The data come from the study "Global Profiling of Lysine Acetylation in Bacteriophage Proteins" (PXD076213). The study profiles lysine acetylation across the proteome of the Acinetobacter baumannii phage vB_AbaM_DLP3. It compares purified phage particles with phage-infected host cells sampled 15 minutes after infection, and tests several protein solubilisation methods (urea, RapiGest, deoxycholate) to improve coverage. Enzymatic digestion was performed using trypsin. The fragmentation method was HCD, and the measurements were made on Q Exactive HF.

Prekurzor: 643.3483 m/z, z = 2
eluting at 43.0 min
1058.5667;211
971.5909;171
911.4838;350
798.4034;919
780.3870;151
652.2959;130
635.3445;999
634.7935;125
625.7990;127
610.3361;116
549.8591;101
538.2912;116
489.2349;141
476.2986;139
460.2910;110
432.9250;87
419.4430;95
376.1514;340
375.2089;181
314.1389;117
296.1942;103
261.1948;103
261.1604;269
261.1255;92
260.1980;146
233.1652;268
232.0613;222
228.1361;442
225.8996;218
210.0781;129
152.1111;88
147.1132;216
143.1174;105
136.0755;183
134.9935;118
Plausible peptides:
* GGIFLYPYDLK - 99%
Modifications: none; Theoretical neutral mass: 1284.6754 Da; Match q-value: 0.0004; Measured neutral mass: 1284.682 Da; Residues whose order the peaks leave open: G1-I3
Explained peaks:
y5 635.3445
y6 798.4034
b3 228.1361
b8 911.4838
internal-PYD 376.1514
internal-IF 261.1604
internal-IF-CO 233.1652
y1 147.1132
y8 1058.5667
Y immonium 136.0755
b4 375.2089
y6-H2O 780.3870
y2 260.1980
internal-PYDL 489.2349
y4 538.2912
internal-YP 261.1255